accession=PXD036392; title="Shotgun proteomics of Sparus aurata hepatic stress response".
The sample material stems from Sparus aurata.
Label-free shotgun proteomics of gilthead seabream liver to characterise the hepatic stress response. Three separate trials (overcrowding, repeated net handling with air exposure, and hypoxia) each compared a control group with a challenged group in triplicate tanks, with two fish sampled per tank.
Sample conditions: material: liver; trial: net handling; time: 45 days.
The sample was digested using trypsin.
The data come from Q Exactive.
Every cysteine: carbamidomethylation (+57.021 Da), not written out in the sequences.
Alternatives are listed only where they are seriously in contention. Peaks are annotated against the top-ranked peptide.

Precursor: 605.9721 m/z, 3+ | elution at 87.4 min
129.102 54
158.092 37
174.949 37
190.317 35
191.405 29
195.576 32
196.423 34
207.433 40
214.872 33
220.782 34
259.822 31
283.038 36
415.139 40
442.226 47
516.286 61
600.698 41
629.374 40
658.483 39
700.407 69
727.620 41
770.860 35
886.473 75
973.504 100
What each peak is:
158.092: y1-NH3+
516.286: y4+
629.374: y5+
700.407: y6+
886.473: y8+
973.504: y9+
ID: AAMEAAGQISGEALNNIR 0.90
Formula: C74H126N24O27S | Share of listed intensity explained: 37% | Cleavages seen: 5 of 17 | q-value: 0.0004 | From protein: Bile salt export pump (ABCB11, A0A671Y7U9) | Protein's organism: Sparus aurata | Neutral mass: 1814.894 Da | Residues whose order the peaks leave open: A1-I9, G11-E12, N15-R18